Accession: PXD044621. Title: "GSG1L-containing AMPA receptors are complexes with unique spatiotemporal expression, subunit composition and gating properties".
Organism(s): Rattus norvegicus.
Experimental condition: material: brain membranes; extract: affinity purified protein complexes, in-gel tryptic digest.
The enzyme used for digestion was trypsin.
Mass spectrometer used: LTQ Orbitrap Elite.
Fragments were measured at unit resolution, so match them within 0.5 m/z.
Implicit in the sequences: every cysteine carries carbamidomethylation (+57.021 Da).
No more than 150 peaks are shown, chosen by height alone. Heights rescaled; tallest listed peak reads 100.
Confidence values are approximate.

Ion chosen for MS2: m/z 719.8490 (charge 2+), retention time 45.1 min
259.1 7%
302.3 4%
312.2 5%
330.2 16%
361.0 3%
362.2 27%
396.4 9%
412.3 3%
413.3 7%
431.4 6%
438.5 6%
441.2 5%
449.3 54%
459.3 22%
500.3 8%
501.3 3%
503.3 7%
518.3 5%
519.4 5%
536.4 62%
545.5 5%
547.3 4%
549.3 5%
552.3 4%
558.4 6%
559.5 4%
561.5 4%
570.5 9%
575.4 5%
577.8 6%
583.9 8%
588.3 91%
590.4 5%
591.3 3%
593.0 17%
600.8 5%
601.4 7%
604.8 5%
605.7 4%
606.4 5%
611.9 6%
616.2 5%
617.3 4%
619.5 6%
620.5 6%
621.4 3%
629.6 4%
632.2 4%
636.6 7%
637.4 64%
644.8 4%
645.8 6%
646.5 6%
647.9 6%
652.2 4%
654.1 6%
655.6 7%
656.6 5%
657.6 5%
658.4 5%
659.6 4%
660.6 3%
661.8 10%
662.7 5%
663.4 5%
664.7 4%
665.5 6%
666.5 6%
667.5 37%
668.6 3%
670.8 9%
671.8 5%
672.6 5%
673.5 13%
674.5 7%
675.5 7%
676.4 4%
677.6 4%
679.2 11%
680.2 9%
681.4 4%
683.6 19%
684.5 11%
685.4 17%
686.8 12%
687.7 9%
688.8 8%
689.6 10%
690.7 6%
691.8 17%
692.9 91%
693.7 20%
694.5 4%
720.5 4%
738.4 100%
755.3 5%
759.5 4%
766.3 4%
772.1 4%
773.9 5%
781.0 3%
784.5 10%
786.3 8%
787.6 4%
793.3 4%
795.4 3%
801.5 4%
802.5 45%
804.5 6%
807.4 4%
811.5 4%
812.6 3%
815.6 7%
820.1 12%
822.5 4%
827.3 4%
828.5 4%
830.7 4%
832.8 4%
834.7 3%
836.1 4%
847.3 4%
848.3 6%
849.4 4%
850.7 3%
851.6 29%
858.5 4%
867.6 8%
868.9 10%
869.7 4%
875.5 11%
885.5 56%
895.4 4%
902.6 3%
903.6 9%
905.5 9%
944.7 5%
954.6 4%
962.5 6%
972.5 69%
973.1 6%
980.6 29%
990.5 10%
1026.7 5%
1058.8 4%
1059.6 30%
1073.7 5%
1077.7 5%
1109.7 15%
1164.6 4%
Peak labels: [(362.2, "y(3)"), (449.3, "y(4)"), (536.4, "y(5)"), (637.4, "y(6)"), (738.4, "y(7)"), (851.6, "y(8)"), (980.6, "y(9)"), (1109.7, "y(10)"), (330.2, "b(3)"), (459.3, "b(4)"), (588.3, "b(5)"), (802.5, "b(7)"), (903.6, "b(8)"), (990.5, "b(9)"), (1164.6, "b(11)"), (518.3, "y(5)-H2O"), (519.4, "y(5)-NH3"), (312.2, "b(3)-H2O"), (784.5, "b(7)-H2O"), (885.5, "b(8)-H2O"), (972.5, "b(9)-H2O"), (1059.6, "b(10)-H2O"), (302.3, "a(3)"), (875.5, "a(8)")]
Leading candidate: [+27.9949]-STIEEITTSSSQK
How sure: 0.70
Also possible: S[+27.9949]TIEEITTSSSQK (prob. 0.15); ST[+27.9949]IEEITTSSSQK (prob. 0.05)
Localization is not certain.
Neutral mass: 1437.683 Da